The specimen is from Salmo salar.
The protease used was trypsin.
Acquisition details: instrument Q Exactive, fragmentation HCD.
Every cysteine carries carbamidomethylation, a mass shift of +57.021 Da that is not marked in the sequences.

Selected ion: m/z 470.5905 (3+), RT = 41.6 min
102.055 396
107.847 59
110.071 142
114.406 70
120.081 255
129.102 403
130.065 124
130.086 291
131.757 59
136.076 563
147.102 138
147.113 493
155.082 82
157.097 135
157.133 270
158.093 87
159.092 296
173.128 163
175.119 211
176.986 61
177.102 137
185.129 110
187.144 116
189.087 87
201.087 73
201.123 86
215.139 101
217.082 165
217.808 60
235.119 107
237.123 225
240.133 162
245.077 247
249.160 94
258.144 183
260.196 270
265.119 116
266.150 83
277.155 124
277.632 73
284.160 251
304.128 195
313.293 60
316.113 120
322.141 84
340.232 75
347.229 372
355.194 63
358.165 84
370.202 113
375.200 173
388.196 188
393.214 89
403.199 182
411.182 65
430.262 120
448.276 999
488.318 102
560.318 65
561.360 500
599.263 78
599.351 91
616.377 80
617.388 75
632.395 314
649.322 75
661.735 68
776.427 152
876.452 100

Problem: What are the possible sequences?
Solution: VGTYLDEAITSIK - very high

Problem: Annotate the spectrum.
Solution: y4 448.276, Imm-Y 136.076, y5 561.360, y1 147.113, a2 129.102, Imm-E 102.055, y3 347.229, y6 632.395, y1-17 130.086, y2 260.196, internal AI-28 157.133, internal DE 245.077, internal TY-28 237.123, internal GTY-18 304.128, b3 258.144, b4-18 403.199, internal DE-28 217.082, internal SI-28 173.128, b3-18 240.133, b2 157.097, internal YL 277.155, internal DEA 316.113, y4-18 430.262, internal IT-28 187.144, internal TY 265.119, internal AI 185.129, internal IT 215.139, internal YL-28 249.160, internal TS 189.087, internal SI 201.123, internal GTY 322.141, b6 649.322, internal EA 201.087